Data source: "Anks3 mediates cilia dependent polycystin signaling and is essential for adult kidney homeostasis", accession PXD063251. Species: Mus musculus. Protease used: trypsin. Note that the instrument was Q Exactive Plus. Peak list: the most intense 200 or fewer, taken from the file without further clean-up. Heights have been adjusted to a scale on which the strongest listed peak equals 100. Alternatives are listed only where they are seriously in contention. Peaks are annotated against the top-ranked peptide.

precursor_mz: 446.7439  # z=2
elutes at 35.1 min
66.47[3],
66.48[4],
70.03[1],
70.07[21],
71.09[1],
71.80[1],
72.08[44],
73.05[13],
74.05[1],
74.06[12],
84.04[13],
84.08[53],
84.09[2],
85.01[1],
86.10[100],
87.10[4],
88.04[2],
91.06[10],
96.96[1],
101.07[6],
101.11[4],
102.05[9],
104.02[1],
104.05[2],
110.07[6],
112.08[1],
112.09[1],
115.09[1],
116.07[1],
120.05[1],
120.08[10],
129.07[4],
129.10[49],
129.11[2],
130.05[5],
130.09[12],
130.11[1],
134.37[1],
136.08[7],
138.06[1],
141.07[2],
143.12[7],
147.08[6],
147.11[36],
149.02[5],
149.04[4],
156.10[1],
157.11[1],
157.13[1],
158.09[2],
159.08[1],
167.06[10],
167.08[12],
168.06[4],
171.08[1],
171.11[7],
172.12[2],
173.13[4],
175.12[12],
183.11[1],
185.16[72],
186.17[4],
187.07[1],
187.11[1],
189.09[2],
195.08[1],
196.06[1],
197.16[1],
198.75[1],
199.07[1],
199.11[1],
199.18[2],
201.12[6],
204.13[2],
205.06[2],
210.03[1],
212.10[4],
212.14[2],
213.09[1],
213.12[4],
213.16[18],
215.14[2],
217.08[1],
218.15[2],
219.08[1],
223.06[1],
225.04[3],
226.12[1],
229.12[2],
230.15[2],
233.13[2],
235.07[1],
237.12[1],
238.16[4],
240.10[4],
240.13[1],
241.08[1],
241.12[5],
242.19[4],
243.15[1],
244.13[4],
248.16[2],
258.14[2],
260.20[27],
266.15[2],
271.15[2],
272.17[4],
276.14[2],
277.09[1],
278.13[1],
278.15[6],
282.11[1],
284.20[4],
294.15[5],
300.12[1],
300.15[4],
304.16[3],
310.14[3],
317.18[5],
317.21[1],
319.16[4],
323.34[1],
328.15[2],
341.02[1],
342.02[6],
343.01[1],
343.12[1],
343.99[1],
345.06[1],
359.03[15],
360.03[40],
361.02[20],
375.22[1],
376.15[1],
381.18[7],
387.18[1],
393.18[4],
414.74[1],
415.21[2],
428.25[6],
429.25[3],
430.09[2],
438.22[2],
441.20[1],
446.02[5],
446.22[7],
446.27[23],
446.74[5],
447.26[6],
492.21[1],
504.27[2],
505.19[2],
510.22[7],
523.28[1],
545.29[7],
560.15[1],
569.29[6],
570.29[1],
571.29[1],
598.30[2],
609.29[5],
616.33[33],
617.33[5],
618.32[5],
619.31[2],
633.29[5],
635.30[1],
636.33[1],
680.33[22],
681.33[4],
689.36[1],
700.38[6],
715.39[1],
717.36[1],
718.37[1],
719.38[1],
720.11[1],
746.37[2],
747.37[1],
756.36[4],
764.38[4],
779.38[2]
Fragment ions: y1 (147.11); y2 (294.15); y3 (381.18); y4 (510.22); y5 (609.29); y6 (680.33); y7 (779.38); b2 (213.16); b3 (284.20); b7 (746.37); y1-H2O (129.10); y1-NH3 (130.09); y2-CH4SO (230.15); y2-H2O (276.14); y3-CH4SO (317.18); y4-H2O (492.21); y5-CH4SO (545.29); y6-CH4SO (616.33); a2 (185.16); parent-CH4SO²⁺ (414.74); parent-NH3²⁺ (438.22); parent²⁺ (446.74); int AVE (300.15); imm V (72.08); imm E-H2O (84.04); imm K-NH3 (84.08); imm L/I (86.10); imm K (101.11); imm E (102.05); imm M (104.05); imm L/I M+1 (87.10); a2 M+1 (186.17); y6-CH4SO M+1 (617.33); y6 M+1 (681.33)
Potential peptides:
* LVAVESM[Oxidation]K - 0.99
PTMs: oxidation on M7
Formula: C38H69N9O13S
Theoretical neutral mass: 891.4736 Da
Error: -0.3 ppm
Bonds covered: 7 of 7
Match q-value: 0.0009
Organism: Mus musculus
Observed mass: 891.473 Da
Residues the ladder does not order: none